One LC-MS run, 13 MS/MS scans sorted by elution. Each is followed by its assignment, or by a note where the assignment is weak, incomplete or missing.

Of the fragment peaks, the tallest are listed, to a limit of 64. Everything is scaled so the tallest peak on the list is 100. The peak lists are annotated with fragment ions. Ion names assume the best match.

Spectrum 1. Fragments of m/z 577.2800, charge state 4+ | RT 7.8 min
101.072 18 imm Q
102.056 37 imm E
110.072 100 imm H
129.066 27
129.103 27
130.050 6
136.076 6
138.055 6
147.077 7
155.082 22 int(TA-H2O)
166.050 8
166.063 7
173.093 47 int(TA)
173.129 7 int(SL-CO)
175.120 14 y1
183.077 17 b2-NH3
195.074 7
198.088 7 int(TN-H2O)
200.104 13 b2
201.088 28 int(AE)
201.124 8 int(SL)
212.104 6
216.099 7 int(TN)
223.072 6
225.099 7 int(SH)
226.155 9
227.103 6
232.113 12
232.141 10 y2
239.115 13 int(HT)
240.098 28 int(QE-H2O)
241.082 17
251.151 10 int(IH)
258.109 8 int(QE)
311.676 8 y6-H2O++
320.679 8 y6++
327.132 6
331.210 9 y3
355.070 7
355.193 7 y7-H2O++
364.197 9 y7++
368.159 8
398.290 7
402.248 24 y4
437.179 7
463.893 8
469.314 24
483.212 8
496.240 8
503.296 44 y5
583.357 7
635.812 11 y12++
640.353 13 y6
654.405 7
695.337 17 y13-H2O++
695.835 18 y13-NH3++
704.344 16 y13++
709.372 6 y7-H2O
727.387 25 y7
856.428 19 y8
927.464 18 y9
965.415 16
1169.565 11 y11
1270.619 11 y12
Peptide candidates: {"AQEQQ[Deamidated]SLIHTNQAESHTAVGR": "35%", "AQEQ[Deamidated]QSLIHTNQAESHTAVGR": "35%", "AQEQQSLIHTNQAESHTAVGR selected as M+1": "10%", "AQ[Deamidated]EQQSLIHTNQAESHTAVGR": "5%"}
Source protein: Multimerin-1 (MMRN1, Q13201)

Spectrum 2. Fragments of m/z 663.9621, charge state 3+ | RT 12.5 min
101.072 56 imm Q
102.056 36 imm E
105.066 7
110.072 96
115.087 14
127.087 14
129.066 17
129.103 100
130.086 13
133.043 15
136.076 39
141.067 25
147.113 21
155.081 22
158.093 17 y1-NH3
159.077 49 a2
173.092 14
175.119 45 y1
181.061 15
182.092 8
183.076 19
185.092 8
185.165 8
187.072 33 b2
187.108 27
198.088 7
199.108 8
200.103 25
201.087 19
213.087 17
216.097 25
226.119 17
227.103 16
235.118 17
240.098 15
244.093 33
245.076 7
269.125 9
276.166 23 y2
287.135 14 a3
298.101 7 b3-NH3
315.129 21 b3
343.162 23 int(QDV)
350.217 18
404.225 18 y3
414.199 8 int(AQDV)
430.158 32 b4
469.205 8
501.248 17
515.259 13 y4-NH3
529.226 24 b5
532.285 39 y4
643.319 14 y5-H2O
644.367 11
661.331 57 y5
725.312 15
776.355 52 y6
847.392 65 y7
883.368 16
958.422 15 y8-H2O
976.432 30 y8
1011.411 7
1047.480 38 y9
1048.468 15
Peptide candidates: {"DAQDVQASQAEADQ[Deamidated]QQTR": "98%"}
Mass error: -1.3 ppm
Source protein: Ribosome-binding protein 1 (RRBP1, Q9P2E9)
Residues the ladder does not order: D1-A2, Q6-Q9

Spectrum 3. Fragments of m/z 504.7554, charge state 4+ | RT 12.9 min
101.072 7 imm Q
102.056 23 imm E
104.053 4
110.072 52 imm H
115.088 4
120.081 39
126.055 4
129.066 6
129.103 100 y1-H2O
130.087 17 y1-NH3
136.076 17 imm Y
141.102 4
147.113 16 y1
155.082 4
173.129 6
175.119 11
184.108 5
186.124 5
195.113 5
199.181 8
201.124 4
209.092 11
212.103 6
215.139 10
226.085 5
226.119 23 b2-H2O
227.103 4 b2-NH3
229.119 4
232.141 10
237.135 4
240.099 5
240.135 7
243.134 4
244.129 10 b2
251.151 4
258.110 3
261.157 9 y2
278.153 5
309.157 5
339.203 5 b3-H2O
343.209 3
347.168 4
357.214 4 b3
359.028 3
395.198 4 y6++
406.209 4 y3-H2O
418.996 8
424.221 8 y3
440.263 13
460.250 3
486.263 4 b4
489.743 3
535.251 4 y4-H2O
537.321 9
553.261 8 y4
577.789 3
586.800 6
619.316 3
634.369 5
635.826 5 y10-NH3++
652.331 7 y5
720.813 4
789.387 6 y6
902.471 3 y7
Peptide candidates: {"DKLENEQEKLHVEYNK": "99%"}
Mass error: -1.7 ppm
Source protein: PHD finger protein 14 (PHF14, O94880)
Residues the ladder does not order: D1-K2, N5-K9

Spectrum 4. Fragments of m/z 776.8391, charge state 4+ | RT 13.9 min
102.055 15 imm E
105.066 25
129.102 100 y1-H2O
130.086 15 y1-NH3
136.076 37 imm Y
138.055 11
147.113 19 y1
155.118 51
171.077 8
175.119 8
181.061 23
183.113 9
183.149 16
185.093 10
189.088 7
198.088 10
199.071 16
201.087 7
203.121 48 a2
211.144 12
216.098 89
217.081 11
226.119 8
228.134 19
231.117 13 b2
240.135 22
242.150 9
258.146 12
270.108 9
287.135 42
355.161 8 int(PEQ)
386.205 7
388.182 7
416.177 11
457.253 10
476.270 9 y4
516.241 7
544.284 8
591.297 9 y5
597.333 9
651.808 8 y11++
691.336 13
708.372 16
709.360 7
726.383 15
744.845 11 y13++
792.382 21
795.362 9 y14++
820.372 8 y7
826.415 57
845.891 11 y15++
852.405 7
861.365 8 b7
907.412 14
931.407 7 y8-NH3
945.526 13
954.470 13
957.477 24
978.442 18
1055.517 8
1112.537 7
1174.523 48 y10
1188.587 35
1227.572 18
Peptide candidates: {"VMEEKDEYSSSETTGEKPEQNDDDTIK": "90%"}
Mass error: -0.8 ppm
Source protein: Biorientation of chromosomes in cell division protein 1-like 1 (BOD1L1, Q8NFC6)
Residues the ladder does not order: V1-M2, E3-E7, Y8-E12, G15-E16, P18-Q20, N21-D22, D24-I26

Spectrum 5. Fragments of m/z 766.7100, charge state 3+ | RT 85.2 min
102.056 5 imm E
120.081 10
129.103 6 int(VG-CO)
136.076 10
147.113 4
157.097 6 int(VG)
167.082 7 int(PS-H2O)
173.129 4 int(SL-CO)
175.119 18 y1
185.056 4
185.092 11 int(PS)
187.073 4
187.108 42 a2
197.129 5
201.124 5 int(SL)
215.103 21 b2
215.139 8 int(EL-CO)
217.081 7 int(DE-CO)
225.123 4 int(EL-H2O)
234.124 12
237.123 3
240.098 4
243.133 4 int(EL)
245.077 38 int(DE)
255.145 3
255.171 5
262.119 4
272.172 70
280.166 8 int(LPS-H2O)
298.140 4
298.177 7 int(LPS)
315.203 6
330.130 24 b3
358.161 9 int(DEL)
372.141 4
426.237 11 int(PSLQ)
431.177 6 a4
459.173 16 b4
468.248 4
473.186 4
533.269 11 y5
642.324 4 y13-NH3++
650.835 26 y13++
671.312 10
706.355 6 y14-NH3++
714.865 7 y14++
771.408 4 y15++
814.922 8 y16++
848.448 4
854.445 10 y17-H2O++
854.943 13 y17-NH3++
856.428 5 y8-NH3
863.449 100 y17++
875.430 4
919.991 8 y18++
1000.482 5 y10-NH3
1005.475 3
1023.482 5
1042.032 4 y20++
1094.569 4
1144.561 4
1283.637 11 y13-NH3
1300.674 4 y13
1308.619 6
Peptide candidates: {"DVDELPSLQPSVGSPSRPSSSR selected as M+1": "90%"}
Source protein: Striatin (STRN, O43815)
Residues the ladder does not order: D1-V2, P10-R17, P18-S21

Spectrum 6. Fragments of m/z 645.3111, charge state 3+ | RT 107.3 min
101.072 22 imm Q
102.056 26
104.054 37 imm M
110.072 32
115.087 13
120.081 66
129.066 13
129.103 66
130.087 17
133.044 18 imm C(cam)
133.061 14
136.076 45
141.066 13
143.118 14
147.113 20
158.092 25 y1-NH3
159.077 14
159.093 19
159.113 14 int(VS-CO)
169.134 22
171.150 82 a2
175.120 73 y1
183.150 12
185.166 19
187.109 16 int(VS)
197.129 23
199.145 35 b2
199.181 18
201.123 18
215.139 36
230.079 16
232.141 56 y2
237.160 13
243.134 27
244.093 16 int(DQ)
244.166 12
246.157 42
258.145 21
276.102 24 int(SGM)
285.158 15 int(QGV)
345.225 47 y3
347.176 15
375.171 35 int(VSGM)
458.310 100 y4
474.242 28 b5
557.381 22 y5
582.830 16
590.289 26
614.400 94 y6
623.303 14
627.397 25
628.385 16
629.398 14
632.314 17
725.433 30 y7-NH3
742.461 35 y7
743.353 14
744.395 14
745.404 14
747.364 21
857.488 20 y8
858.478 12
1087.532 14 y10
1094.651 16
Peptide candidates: {"VVSGMVNC[Carbamidomethyl]N[Deamidated]DDQGVLLGR": "70%", "VVSGMVN[Deamidated]C[Carbamidomethyl]NDDQGVLLGR": "20%", "VVSGMVNC[Carbamidomethyl]NDDQGVLLGR selected as M+1": "5%"}
Source protein: Protein-glutamine gamma-glutamyltransferase 2 (TGM2, P21980)

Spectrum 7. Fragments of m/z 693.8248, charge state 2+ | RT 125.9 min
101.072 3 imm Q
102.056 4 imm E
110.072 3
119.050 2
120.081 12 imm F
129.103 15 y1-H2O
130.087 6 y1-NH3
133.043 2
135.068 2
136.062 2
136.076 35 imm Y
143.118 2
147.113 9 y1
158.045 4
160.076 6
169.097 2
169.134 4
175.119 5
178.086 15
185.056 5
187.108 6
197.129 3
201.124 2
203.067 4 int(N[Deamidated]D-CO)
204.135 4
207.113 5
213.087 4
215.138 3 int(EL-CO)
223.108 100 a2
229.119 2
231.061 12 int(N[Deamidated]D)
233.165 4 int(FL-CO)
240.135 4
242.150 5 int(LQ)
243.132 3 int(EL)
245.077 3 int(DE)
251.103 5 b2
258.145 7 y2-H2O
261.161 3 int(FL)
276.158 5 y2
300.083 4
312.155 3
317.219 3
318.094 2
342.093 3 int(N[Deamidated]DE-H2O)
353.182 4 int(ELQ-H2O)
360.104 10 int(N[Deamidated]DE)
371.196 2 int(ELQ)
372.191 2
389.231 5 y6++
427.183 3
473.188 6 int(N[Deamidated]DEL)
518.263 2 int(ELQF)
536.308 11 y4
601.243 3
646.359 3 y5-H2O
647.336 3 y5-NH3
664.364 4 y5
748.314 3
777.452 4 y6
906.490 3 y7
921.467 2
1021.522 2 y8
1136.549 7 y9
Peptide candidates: {"SYN[Deamidated]DELQFLEK": "99%"}
Mass error: -0.0 ppm
Source protein: RNA-splicing ligase RtcB homolog (RTCB, Q9Y3I0)
Residues the ladder does not order: S1-Y2, F8-L9

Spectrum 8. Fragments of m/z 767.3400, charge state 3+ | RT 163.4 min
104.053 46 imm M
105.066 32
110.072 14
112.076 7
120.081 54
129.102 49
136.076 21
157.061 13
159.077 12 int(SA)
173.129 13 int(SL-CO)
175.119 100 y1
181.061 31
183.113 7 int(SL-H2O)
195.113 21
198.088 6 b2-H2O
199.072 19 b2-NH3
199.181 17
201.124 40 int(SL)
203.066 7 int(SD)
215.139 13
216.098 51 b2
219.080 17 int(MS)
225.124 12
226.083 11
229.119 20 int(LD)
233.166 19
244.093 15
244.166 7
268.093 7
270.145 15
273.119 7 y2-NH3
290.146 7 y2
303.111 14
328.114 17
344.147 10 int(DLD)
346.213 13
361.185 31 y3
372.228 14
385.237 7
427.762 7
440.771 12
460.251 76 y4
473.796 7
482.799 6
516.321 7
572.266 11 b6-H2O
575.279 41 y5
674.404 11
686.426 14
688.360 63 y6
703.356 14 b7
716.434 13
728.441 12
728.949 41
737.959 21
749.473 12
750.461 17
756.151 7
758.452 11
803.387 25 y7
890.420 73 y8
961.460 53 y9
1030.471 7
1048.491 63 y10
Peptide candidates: {"SQSSSLLDMGN[Deamidated]MSASDLDVADR": "95%"}
Mass error: +1.6 ppm
Source protein: Exocyst complex component 1 (EXOC1, Q9NV70)
Residues the ladder does not order: S1-Q2, S3-L7, D8-M12

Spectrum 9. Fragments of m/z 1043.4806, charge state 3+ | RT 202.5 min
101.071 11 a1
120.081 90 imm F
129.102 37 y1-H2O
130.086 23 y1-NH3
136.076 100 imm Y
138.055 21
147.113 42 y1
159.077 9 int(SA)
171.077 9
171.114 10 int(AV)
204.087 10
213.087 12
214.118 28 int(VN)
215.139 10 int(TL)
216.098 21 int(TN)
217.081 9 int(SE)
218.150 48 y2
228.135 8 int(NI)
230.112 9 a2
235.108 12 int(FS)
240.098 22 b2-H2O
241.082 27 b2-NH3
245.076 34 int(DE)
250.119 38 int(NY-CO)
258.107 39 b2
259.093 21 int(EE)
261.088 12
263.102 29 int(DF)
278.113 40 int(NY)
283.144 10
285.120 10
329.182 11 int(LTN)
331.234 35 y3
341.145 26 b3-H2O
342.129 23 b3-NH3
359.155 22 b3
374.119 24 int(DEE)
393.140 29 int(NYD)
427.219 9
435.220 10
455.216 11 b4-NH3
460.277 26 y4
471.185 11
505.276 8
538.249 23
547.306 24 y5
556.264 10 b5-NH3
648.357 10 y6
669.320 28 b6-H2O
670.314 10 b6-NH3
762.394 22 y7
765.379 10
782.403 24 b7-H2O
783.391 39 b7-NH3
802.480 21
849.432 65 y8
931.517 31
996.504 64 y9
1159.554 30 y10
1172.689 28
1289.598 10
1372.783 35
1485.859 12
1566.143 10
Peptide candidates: {"QETLTNISAVNYDFDEEYFSNTSELAK": "90%"}
Mass error: +1.7 ppm
Source protein: Death-associated protein kinase 3 (DAPK3, O43293)
Residues the ladder does not order: Q1-E2, L4-E17

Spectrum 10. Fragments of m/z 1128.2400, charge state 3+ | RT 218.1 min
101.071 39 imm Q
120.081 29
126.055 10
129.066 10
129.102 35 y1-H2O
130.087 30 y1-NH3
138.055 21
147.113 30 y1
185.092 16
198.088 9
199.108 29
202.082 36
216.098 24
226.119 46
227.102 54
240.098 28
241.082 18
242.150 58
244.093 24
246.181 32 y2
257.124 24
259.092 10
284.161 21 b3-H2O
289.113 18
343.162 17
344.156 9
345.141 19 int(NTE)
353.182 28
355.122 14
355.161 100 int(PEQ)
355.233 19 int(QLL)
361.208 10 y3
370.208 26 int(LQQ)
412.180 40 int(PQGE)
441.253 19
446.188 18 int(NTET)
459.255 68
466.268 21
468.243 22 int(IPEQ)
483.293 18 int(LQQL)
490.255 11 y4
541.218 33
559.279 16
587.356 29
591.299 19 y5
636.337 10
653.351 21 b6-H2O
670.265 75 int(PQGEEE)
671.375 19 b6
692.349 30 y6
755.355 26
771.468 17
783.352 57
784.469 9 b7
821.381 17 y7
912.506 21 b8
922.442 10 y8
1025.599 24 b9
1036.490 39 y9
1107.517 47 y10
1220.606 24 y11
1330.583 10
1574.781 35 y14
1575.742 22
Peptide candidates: {"STLQQLLQLPQGEEEIPEQIANTETTEDVK selected as M+1": "90%"}
Source protein: Condensin complex subunit 1 (NCAPD2, Q15021)
Residues the ladder does not order: S1-L6, P10-I16, P17-Q19

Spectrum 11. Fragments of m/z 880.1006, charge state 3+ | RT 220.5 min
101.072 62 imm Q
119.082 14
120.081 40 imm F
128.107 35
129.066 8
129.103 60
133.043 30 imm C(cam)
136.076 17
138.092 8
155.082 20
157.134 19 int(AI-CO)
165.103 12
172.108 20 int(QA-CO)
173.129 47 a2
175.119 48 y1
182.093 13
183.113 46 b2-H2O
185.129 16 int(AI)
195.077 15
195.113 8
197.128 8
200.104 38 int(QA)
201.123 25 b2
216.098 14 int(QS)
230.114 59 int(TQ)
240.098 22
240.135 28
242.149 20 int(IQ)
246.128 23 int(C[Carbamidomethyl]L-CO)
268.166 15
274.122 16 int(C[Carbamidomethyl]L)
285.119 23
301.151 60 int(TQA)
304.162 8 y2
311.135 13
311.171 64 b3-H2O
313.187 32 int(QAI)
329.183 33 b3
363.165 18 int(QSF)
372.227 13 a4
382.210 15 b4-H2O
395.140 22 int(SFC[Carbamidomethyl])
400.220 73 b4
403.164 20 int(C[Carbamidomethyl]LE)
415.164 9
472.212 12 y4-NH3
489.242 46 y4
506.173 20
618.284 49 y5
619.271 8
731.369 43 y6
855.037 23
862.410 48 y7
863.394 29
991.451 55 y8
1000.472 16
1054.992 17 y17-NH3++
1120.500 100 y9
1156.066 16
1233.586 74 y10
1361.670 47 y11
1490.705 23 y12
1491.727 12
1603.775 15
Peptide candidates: {"VTQAIQSFC[Carbamidomethyl]LEKIEEMLENAER": "99%"}
Mass error: +0.8 ppm
Source protein: Double-strand break repair protein MRE11 (MRE11, P49959)
Residues the ladder does not order: V1-T2, I5-L10, N19-A20

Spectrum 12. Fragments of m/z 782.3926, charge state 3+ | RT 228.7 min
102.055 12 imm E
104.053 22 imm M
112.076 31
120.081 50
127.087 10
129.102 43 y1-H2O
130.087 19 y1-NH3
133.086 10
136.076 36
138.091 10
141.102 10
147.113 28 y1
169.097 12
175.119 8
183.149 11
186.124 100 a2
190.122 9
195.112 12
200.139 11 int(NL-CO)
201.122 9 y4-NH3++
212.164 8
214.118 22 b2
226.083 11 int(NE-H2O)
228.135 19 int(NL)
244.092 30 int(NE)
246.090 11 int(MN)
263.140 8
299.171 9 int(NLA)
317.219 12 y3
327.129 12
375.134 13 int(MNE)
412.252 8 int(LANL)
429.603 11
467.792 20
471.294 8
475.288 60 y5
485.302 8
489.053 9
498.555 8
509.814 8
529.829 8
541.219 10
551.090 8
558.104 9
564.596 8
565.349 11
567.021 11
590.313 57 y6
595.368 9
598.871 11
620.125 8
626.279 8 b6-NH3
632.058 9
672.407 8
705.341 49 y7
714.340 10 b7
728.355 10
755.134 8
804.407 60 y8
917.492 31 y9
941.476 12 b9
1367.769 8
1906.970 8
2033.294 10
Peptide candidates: {"NVDSNLANLIMNEIVDN[Deamidated]GTAVK": "90%"}
Mass error: -0.9 ppm
Source protein: Spastin (SPAST, Q9UBP0)
Residues the ladder does not order: N1-V2, D3-A7, N8-L9, I10-E13, G18-T19, A20-V21

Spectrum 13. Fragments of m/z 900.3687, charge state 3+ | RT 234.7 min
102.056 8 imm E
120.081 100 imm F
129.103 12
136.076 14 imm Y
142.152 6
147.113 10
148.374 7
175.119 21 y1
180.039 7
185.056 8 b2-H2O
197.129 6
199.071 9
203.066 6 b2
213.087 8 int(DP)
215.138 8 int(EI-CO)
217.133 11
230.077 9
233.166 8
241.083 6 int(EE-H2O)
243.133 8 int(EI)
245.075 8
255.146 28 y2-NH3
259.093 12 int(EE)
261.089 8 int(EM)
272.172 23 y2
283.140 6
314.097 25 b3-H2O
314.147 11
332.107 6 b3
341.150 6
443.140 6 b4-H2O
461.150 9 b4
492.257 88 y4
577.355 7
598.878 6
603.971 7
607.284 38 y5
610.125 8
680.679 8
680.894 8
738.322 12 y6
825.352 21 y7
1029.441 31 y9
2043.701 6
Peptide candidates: {"DSEEMEIDGDPFSAFGFSMN[Deamidated]GYPR": "90%"}
Mass error: +0.1 ppm
Source protein: DnaJ homolog subfamily B member 4 (DNAJB4, Q9UDY4)
Residues the ladder does not order: D1-S2, M5-F15, G16-F17, G21-Y22

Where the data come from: Biological source: Homo sapiens. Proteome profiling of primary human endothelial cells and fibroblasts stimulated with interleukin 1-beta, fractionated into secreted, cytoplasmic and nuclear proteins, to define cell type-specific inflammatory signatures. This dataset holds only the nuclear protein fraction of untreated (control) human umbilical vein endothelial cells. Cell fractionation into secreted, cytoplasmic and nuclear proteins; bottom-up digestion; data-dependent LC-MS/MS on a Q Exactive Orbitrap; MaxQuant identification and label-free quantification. The sample: strain: primary human umbilical vein endothelial cells (HUVEC); material: cells; extract: nuclear protein fraction; treatment: untreated control; method: Q Exactive, data-dependent label-free. Protease: trypsin. The peptide ions were fragmented by HCD.